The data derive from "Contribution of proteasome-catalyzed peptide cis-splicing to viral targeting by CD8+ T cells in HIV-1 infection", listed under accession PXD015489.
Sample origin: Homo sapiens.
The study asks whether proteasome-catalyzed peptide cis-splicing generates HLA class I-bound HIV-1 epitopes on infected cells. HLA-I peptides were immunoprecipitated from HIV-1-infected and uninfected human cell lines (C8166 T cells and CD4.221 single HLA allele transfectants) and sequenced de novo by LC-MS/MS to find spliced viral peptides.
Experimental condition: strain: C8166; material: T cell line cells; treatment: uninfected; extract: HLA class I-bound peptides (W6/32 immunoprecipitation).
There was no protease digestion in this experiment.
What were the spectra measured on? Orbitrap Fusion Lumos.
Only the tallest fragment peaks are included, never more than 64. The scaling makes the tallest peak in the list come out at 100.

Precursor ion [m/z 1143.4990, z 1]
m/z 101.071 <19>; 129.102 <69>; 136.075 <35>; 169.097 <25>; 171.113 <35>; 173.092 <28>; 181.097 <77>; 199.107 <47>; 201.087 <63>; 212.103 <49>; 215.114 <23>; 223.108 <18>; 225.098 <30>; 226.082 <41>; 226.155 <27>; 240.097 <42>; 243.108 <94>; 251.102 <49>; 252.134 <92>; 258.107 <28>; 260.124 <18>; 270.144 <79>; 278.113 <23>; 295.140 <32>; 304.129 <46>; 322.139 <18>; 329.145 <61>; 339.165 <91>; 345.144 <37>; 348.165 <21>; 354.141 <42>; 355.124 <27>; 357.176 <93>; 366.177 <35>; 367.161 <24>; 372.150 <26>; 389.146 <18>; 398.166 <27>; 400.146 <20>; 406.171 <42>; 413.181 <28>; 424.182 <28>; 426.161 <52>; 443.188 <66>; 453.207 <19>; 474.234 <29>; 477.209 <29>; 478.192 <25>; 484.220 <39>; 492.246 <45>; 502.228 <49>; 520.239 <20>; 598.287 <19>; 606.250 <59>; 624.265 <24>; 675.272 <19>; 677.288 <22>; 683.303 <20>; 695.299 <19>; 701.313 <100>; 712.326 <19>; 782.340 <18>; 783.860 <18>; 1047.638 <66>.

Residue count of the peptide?
The peptide has 10 residues.

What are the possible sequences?
AEQNPTASYY
Match confidence: secure
Alternative assignments: none

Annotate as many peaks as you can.
701.313,y6+
443.188,b4+
201.087,b2+
329.145,b3+
345.144,y2+
136.075,Imm-Y
173.092,a2+
624.265,b6-NH3+
683.303,y6-H2O+
101.071,Imm-Q
712.326,b7+
695.299,b7-NH3+

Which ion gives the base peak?
m/z 701.313 is due to y6+, that is, the last 6 residues (PTASYY), charge 1+.

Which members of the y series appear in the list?
y2 and y6.

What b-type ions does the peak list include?
b2, b3, b4 and b7.

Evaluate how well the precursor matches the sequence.
The calculated m/z comes out at 1143.4953, for an error of +3.2 ppm.